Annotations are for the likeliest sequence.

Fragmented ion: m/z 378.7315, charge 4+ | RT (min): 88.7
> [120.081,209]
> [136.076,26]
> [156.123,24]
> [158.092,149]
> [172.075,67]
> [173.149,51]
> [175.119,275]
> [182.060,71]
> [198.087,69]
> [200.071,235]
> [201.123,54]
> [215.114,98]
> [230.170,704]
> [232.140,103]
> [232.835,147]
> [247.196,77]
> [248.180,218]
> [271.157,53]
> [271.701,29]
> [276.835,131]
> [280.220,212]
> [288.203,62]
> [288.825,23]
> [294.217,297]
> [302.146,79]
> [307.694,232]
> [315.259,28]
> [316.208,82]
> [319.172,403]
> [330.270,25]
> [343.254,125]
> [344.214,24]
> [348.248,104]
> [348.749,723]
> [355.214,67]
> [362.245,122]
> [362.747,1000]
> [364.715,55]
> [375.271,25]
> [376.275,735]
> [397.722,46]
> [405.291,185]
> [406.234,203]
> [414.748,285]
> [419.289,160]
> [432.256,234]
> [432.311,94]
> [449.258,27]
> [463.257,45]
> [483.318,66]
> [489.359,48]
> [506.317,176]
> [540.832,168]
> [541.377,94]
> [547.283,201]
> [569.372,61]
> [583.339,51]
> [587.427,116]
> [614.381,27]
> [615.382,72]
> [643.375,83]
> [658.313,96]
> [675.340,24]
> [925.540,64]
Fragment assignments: 175.119 -> y1, 232.140 -> y2, 319.172 -> y3, 432.256 -> y4, 547.283 -> y5, 675.340 -> y6, 587.427 -> b1, 294.217 -> b1++, 362.747 -> b2++, 419.289 -> b3++, 483.318 -> b4++, 540.832 -> b5++, 158.092 -> y1-NH3, 215.114 -> y2-NH3, 302.146 -> y3-NH3, 658.313 -> y6-NH3, 230.170 -> cleaved tag
Call: (tmt)-K(tmt)HLQDLSGR
Estimated probability: 99%
Mods: a TMT 6/10/11-plex tag on the N-terminus and a TMT 6/10/11-plex tag on K1; Formula: C60[13C]8H116N18[15N]2O18; Theoretical neutral mass: 1510.8986 Da; Mass error: -1.1 ppm; Intensity explained: 42%; Cleavages seen: 8 of 8; Precursor neutral mass: 1510.897 Da

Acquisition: Derived from Homo sapiens. Sample conditions: material: lung tissue; clinical group: never-smoker lung adenocarcinoma without EGFR or ALK alteration; extract: tryptic peptides, high-pH reversed-phase fraction, global proteome; fraction: 14. Digestion protease: trypsin. Instrument: Q Exactive; fragmentation: HCD.